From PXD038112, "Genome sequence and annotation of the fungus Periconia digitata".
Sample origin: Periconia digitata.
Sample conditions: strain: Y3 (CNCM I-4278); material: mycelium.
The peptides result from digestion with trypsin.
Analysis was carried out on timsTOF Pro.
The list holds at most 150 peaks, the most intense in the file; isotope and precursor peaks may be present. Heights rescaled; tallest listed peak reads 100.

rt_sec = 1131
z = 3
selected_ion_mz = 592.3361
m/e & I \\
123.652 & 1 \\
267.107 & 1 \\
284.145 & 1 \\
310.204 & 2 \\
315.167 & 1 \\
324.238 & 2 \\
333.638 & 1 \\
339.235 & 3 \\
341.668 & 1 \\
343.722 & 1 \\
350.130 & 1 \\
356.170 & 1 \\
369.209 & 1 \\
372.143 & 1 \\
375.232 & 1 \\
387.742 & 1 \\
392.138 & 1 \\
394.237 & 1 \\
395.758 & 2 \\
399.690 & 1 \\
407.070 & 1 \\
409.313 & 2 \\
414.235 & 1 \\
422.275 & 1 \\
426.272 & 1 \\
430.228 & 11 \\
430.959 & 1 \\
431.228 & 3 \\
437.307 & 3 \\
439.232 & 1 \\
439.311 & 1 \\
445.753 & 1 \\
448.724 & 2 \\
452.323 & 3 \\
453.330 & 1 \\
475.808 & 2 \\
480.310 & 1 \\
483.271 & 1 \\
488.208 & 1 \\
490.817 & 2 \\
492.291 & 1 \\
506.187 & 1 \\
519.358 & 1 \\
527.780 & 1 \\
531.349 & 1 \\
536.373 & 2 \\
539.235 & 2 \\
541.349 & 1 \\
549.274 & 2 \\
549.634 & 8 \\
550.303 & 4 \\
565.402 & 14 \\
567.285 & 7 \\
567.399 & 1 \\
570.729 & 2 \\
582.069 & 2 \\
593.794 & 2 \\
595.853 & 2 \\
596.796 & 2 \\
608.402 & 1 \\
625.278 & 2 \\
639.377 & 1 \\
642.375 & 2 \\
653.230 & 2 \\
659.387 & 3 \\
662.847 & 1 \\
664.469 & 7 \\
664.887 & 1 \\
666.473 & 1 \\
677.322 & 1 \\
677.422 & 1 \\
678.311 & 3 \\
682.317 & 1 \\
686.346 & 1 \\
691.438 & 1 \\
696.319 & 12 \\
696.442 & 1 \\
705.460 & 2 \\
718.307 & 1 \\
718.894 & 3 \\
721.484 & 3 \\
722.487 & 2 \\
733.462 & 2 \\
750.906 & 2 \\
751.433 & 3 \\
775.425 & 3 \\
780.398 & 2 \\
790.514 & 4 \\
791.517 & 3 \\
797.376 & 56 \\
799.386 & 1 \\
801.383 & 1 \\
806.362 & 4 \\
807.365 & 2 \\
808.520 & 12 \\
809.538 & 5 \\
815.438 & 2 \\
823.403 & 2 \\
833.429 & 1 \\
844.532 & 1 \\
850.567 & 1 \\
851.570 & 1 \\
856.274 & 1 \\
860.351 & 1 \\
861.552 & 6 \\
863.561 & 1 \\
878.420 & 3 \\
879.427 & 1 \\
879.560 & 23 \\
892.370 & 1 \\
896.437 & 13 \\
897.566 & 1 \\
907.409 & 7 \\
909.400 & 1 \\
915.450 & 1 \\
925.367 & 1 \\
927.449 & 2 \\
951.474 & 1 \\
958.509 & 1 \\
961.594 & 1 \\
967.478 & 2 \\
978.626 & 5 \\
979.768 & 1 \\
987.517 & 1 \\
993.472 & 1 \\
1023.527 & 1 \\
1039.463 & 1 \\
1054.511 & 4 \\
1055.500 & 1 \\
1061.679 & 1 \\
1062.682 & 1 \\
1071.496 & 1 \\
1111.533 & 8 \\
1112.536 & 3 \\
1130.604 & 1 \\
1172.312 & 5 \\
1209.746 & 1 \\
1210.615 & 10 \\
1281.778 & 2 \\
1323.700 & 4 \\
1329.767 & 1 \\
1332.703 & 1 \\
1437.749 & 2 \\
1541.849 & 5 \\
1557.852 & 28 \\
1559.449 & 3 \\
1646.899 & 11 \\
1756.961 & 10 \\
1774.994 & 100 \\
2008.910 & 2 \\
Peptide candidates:
* KPLIIVGSAVTEHPDAK - firm, 99%
Chemical formula: C80H135N21O24 | Precursor mass error: -7.0 ppm | Bond coverage: 14 of 16 | Protein: NADH-ubiquinone oxidoreductase 78 kDa subunit, mitochondrial (PDIGIT_LOCUS3980, A0A9W4XGM6) | Residues: 477-493 | Protein's organism: Periconia digitata
Assignments: y4 at 430.228; y5 at 567.285; y5²⁺ at 284.145; y6 at 696.319; y7 at 797.376; y8 at 896.437; y8²⁺ at 448.724; y9 at 967.478; y10 at 1054.511; y11 at 1111.533; y12 at 1210.615; y13 at 1323.700; y14²⁺ at 718.894; y15²⁺ at 775.425; y16 at 1646.899; y16³⁺ at 549.634; b3 at 339.235; b4 at 452.323; b5 at 565.402; b6 at 664.469; b7 at 721.484; b8 at 808.520; b9 at 879.560; b10 at 978.626; b15 at 1557.852; y3-H2O at 315.167; y5-H2O at 549.274; y6-H2O at 678.311; y8-H2O at 878.420; y12-H2O²⁺ at 596.796; y16-NH3²⁺ at 815.438; b8-H2O at 790.514; b8-H2O²⁺ at 395.758; b9-H2O at 861.552; b10-NH3 at 961.594; b11-H2O at 1061.679; b12-H2O²⁺ at 595.853; b13-NH3²⁺ at 664.887; a9 at 851.570; precursor at 1774.994; int(EH) at 267.107; int(PLII) at 437.307; int(PLIIV) at 536.373; y4 iso1 at 431.228; b4 iso1 at 453.330; b7 iso1 at 722.487; b8-H2O iso1 at 791.517; y8-H2O iso1 at 879.427; b11-H2O iso1 at 1062.682; y11 iso1 at 1112.536
Likely also present: SGMTEEELMR [z=2] - b5 at 506.187; y5 at 677.322; y6 at 806.362; y7 at 907.409